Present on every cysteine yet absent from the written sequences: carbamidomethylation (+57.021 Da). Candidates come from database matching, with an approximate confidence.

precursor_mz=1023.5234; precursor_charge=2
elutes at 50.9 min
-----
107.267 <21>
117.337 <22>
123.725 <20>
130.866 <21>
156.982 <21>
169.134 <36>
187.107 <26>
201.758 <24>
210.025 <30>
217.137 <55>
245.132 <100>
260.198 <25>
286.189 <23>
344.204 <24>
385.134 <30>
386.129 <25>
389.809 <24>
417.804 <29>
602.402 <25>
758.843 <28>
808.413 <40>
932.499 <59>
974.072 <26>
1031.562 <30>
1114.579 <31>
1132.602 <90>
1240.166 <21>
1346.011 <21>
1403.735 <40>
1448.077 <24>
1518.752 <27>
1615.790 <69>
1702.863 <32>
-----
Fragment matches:
245.13  b2
1132.60  y11
1615.79  y16
932.50  y9
217.14  a2
1403.74  y14
808.41  y16++
1702.86  y17
1031.56  y10
385.13  PDGD internal
1518.75  y15
187.11  VS internal
260.20  y2
344.20  b3
Call: LMVSPDGDVTVTNDGATILK - probable
Chemical formula: C87H148N22O32S | Monoisotopic mass: 2045.0351 Da | Error: -1.4 ppm | Matched intensity: 58% | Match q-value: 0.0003 | Observed mass: 2045.032 Da | Stretches of unproven order: L1-M2, G7-V9, T12-I18, L19-K20

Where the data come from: Proteolytic enzyme: trypsin. MS instrument: Q Exactive | fragmentation: HCD.